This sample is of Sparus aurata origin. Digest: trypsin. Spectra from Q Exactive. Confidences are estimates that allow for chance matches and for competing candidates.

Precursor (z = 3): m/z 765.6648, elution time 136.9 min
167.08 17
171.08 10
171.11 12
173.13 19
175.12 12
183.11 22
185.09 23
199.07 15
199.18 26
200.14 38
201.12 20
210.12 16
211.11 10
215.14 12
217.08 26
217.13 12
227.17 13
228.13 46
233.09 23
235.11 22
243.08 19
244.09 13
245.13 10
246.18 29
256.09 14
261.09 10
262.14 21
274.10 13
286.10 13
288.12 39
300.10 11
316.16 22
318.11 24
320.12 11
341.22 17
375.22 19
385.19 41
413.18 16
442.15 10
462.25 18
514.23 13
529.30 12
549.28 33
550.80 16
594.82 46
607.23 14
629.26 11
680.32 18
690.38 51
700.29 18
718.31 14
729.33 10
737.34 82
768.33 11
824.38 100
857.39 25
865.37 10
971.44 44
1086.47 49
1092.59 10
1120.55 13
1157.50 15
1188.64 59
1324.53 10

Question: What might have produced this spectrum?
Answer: EMGITDAFGDTADFSGMSSEVK - 0.99

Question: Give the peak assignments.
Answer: y2 246.18, y3 375.22, y4 462.25, y5 549.28, y6 680.32, y7 737.34, y8 824.38, y9 971.44, y10 1086.47, y11 1157.50, b2 261.09, b3 318.11, b7 718.31, b8 865.37, b13 1324.53, b2-18 243.08, b3-18 300.10, b4-18 413.18, b5-18 514.23, b6-18 629.26, b7-18 700.29, a2 233.09, internal GI 171.11, internal TD-18 199.07, internal IT 215.14, internal TD 217.08, internal FS 235.11, internal GDT-18 256.09, internal GDT 274.10, internal TDA 288.12, internal FGD 320.12

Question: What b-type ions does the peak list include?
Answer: b2, b3, b7, b8 and b13.

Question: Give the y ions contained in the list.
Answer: y2, y3, y4, y5, y6, y7, y8, y9, y10 and y11.

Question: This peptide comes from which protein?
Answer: Serpin peptidase inhibitor, clade A (alpha-1 antiproteinase, antitrypsin), member 1 (SERPINA4, A0A671VHN9), residues 351 to 372; it is shared, with other genes numbering 1.